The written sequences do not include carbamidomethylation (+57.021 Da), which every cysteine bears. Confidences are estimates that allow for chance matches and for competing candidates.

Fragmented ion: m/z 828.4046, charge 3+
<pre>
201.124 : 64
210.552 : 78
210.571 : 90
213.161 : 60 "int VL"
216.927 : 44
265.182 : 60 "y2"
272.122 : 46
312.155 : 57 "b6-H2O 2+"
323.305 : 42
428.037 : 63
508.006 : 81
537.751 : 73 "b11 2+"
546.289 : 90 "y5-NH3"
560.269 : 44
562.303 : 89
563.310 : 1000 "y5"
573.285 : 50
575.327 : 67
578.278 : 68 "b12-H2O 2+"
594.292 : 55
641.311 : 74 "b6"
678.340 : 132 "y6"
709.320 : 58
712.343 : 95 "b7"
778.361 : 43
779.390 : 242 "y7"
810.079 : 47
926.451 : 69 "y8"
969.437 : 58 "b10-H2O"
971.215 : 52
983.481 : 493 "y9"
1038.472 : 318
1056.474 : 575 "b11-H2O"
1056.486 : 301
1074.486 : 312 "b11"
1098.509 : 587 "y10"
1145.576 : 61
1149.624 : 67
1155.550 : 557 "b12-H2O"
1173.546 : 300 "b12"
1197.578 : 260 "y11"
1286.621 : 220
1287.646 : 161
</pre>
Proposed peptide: VGEAFHASSTSVLVDGFTDPSNNK(+4.03) (confidence 99%)
Modified residues: a SILAC label on K24
Molecular formula: C107H159[2H]4N29O39
Calculated monoisotopic mass: 2482.1914 Da
Precursor mass error: +0.2 ppm
Share of listed intensity explained: 71%

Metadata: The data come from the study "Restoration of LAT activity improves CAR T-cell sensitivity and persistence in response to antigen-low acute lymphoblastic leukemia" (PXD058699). The sample under study is from Homo sapiens. Enzymatic digestion was performed using trypsin. Instrument for these spectra: Q Exactive HF-X. Multiply charged fragments may be listed at their singly charged m/z, since the data were charge-deconvoluted.